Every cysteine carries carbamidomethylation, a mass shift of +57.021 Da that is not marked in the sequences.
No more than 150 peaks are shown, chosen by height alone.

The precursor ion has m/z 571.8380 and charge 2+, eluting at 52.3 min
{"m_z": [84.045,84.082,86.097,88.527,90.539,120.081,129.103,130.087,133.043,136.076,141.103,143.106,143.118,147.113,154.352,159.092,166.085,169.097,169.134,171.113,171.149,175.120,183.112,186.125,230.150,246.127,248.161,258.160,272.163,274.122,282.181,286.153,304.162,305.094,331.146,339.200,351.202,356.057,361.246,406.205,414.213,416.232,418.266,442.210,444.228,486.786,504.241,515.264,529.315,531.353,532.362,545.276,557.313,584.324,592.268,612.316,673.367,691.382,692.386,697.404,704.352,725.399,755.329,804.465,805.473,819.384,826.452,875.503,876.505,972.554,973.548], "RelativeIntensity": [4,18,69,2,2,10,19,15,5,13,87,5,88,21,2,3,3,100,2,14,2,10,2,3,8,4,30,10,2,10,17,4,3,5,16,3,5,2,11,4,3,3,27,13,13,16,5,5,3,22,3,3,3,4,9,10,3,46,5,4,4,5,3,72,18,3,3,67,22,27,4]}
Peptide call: GLPALCLGLTK - 99%
PTMs: only the fixed ones
Elemental formula: C51H91N13O14S
Precursor mass error: +7.5 ppm
Matched intensity: 86%
Backbone bonds with an ion: 9 of 10
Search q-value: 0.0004
Precursor neutral mass: 1141.661 Da
Stretches of unproven order: G1-L2
Annotation: 147.113 is y1, 248.161 is y2, 361.246 is y3, 418.266 is y4, 531.353 is y5, 691.382 is y6, 804.465 is y7, 875.503 is y8, 972.554 is y9, 486.786 is y9^2, 171.113 is b2, 339.200 is b4, 612.316 is b6, 725.399 is b7, 129.103 is y1-18, 130.087 is y1-17, 230.150 is y2-18, 673.367 is y6-18, 143.118 is a2, 584.324 is a6, 697.404 is a7, 141.103 is int PA-28, 169.097 is int PA, 246.127 is int LC-28, 272.163 is int GLT, 274.122 is int LC, 282.181 is int LPA, 331.146 is int CLG, 442.210 is int PALC, 444.228 is int LCLG, 84.082 is Imm-K-17, 86.097 is Imm-L/I, 133.043 is Imm-C(cam), 692.386 is y6 iso1, 805.473 is y7 iso1, 876.505 is y8 iso1

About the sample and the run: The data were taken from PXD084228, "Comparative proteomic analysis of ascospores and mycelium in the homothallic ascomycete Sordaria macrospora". Source species: Sordaria macrospora. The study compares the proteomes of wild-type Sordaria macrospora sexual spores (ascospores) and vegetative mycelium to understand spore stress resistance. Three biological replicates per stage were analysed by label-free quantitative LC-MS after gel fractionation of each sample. Sample details: genotype: wild type; medium: SWG medium. Digest: trypsin. Recorded with HCD fragmentation (instrument: Q Exactive HF).